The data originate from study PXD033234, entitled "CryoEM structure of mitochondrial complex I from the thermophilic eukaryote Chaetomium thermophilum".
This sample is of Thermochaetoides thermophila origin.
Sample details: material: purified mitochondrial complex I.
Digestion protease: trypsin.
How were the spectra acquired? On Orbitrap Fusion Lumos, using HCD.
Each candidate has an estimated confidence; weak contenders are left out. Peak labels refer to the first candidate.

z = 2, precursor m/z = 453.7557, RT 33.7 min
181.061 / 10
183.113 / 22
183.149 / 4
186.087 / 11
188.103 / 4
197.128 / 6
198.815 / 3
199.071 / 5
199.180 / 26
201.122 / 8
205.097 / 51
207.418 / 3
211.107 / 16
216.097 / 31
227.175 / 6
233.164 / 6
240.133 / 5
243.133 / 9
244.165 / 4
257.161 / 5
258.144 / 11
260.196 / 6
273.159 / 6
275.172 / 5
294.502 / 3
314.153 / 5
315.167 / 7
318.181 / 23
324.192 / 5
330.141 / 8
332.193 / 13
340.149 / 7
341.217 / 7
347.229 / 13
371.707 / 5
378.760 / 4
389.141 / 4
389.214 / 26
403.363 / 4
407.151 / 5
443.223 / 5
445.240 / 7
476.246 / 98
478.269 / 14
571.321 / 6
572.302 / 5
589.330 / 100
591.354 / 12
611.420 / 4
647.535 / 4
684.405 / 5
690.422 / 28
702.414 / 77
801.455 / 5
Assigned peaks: 275.172 [y2 +QK], 332.193 [y3 +G], 389.214 [y4 +G], 476.246 [y5 +S], 589.330 [y6 +L], 702.414 [y7 +L], 205.097 [b2 +GF], 318.181 [b3 +L], 257.161 [y2-H2O], 258.144 [y2-NH3], 315.167 [y3-NH3], 571.321 [y6-H2O], 572.302 [y6-NH3], 684.405 [y7-H2O], 445.240 [parent-NH3++], 183.113 [internal LS-H2O], 186.087 [internal GQ], 199.180 [internal LL-CO], 201.122 [internal LS], 227.175 [internal LL], 330.141 [internal SGGQ]
Best candidate: GFLLSGGQK
Estimated probability: 0.99
PTMs: none
Monoisotopic mass: 905.4971 Da
Matched intensity: 67%
Bond coverage: 6 of 8
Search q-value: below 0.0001
Protein's organism: Chaetomium thermophilum
Measured neutral mass: 905.497 Da
Order taken from the database: G1-F2, Q8-K9